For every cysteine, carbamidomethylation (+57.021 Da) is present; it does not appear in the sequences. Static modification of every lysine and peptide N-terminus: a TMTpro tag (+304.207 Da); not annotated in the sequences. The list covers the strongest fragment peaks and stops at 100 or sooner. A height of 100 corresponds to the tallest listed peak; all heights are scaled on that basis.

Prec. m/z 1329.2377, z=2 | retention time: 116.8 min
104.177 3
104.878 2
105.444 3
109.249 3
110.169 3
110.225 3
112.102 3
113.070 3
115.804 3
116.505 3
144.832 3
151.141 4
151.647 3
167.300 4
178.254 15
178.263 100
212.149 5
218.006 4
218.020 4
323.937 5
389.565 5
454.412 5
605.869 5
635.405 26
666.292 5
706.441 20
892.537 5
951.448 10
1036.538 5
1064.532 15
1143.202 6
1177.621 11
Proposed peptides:
#1 DSWNSGIISVMSALSVAPSK: 0.90
Modifications: only the fixed ones | Formula: C105[13C]14H195N25[15N]4O36S | Monoisotopic mass: 2656.4391 Da | Share of listed intensity explained: 31% | Cleavages seen: 6 of 19 | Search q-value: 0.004 | Measured neutral mass: 2656.461 Da | Order not fixed by the main ion series: D1-G6, S9-L14, S15-V16, P18-K20
Peak labels: y3 = 635.405, y4 = 706.441, y6 = 892.537, b6 = 951.448, a7 = 1036.538, b7 = 1064.532, b8 = 1177.621

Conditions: The sample was prepared from Mus musculus. Sample conditions: material: heart. Protein digestion was performed with trypsin. Measured on Orbitrap Fusion Lumos (HCD).